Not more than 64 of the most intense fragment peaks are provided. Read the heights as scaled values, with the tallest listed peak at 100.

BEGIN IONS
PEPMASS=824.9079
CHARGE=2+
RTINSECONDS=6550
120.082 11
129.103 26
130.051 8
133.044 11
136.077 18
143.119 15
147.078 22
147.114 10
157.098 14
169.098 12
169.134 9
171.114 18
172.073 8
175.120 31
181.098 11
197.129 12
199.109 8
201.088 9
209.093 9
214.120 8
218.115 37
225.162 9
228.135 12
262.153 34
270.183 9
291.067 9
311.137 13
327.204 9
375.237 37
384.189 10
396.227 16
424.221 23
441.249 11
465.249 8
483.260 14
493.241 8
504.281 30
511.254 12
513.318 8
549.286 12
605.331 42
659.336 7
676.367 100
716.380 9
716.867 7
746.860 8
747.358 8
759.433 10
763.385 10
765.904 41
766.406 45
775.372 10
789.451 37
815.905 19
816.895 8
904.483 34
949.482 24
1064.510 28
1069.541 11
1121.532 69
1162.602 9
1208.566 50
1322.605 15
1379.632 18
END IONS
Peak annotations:
* 129.103 = a2
* 133.044 = immonium C(cam)
* 143.119 = internal GL-CO
* 157.098 = b2
* 171.114 = internal GL
* 172.073 = internal GN
* 175.120 = y1
* 228.135 = internal GLG
* 262.153 = y2
* 270.183 = b3
* 327.204 = b4
* 375.237 = y3
* 424.221 = b5-NH3
* 441.249 = b5
* 504.281 = y4
* 511.254 = b6-NH3
* 605.331 = y5
* 659.336 = y6-NH3
* 676.367 = y6
* 746.860 = y14 2+
* 747.358 = y14 2+ 13C
* 775.372 = y15 2+
* 789.451 = y7
* 815.905 = precursor-H2O 2+
* 904.483 = y8
* 1064.510 = y9
* 1121.532 = y10
* 1208.566 = y11
* 1322.605 = y12
* 1379.632 = y13
Candidate peptides:
1. VGLGNSGC(+57.02)DIATELSR - 0.99
Monoisotopic mass: 1647.7886 Da; Cleavages seen: 15 of 15; Species: Homo sapiens; Measured neutral mass: 1647.801 Da; Order not fixed by the main ion series: none

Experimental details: Biological source: Homo sapiens. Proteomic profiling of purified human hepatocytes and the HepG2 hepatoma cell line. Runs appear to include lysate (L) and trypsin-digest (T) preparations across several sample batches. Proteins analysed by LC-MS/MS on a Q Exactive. Sample details: method: Q Exactive, LC-MS/MS. Fragmentation mode: HCD.